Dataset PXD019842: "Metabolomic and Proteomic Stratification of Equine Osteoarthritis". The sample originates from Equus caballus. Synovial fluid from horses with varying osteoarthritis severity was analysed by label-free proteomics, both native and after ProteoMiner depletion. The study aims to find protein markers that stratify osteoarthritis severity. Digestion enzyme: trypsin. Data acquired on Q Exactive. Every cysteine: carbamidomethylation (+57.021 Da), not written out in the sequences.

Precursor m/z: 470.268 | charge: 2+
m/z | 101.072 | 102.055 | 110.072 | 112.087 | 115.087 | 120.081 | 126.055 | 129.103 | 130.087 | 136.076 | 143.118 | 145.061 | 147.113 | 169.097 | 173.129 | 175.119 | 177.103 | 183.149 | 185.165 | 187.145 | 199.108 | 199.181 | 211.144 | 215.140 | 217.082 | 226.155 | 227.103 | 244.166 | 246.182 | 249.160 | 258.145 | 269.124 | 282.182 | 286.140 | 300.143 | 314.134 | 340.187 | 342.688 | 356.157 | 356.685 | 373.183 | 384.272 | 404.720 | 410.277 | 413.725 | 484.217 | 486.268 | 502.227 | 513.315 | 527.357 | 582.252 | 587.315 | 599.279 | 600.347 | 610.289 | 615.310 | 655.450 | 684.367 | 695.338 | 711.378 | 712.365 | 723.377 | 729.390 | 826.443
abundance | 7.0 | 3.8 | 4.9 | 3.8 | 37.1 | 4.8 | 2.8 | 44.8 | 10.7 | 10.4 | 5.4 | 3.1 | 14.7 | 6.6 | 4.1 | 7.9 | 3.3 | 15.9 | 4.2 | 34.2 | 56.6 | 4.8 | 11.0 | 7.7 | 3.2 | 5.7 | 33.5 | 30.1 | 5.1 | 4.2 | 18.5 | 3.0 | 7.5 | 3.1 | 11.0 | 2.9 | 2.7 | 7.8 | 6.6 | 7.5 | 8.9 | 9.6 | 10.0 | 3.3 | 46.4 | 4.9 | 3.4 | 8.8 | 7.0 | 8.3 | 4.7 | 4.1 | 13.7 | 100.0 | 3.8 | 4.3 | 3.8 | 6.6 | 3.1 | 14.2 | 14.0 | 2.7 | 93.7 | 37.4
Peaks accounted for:
147.11: y1
600.35: y5
729.39: y6
826.44: y7
413.73: y7^2+
211.14: b2
340.19: b3
129.10: y1-18
130.09: y1-17
711.38: y6-18
712.37: y6-17
356.69: y6-17^2+
404.72: y7-18^2+
183.15: a2
199.11: internal PE-28
227.10: internal PE
102.06: imm E
112.09: imm R-17
Leading candidate: LPEN[Ammonia-loss]RISK
Confidence: toss-up, 55%